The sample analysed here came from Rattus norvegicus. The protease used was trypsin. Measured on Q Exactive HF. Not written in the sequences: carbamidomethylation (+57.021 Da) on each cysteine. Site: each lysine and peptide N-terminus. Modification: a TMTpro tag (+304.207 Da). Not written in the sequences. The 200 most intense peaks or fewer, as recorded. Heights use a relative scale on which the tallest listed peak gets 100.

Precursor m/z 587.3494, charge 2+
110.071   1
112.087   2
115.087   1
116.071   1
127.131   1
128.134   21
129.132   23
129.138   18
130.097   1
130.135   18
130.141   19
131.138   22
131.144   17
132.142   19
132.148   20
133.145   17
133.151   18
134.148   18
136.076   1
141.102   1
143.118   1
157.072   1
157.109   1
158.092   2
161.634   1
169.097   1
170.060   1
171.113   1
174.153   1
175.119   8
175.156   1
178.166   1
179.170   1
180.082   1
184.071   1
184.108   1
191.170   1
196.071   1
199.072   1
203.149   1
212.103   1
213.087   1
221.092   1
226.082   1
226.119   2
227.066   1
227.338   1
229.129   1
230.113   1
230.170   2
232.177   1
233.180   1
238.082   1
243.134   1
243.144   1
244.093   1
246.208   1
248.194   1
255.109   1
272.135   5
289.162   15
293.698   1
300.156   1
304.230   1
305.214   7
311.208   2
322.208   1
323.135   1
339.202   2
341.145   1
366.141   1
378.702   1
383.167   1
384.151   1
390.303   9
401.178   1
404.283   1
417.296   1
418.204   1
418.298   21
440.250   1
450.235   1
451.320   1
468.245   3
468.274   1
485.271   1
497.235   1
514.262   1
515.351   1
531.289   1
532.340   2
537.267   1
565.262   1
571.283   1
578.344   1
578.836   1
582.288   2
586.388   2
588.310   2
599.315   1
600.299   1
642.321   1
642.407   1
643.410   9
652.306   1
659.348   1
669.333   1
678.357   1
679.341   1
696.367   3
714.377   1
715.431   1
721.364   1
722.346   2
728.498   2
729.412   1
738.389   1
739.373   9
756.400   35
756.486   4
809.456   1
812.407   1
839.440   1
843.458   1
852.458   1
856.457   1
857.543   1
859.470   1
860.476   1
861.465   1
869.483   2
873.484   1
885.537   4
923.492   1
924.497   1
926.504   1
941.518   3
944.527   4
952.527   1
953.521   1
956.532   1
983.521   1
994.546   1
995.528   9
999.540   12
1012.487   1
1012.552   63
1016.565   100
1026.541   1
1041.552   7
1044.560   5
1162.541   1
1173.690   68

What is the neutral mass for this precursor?
1172.684 Da, obtained as 2 × (m/z − 1.00728).

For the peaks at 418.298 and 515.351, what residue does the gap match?
With a residue mass of 97.053, proline (P) matches the gap of 97.053.

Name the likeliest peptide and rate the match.
IPAGLENR
Assignment confidence: strong

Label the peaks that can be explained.
112.087 imm. R-NH3; 127.131 reporter; 128.134 reporter; 129.132 reporter; 129.138 reporter; 130.135 reporter; 130.141 reporter; 131.138 reporter; 131.144 reporter; 132.142 reporter; 132.148 reporter; 133.145 reporter; 133.151 reporter; 134.148 reporter; 157.109 y1-H2O+; 158.092 y1-NH3+; 175.119 y1+; 226.119 internal PAG; 272.135 y2-NH3+; 289.162 y2+; 300.156 internal GLE; 305.214 whole tag; 339.202 internal PAGL; 378.702 y7++; 390.303 a1+; 401.178 y3-NH3+; 418.204 y3+; 418.298 b1+; 468.245 internal PAGLE; 514.262 y4-NH3+; 515.351 b2+; 531.289 y4+; 571.283 y5-NH3+; 578.344 precursor-H2O++; 578.836 precursor-NH3++; 582.288 internal PAGLEN; 642.321 y6-NH3+; 643.410 b4+; 659.348 y6+; 738.389 y7-H2O+; 739.373 y7-NH3+; 756.400 y7+; 857.543 a6+; 885.537 b6+; 1173.690 precursor+

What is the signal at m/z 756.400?
m/z 756.400 represents y7+, namely the last 7 residues (PAGLENR), charge 1+.

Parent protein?
D-dopachrome decarboxylase (Ddt, P80254), residues 15 to 22.

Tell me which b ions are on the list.
b1, b2, b4 and b6.

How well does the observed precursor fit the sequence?
The error is +0.4 ppm, given a calculated m/z of 587.3492.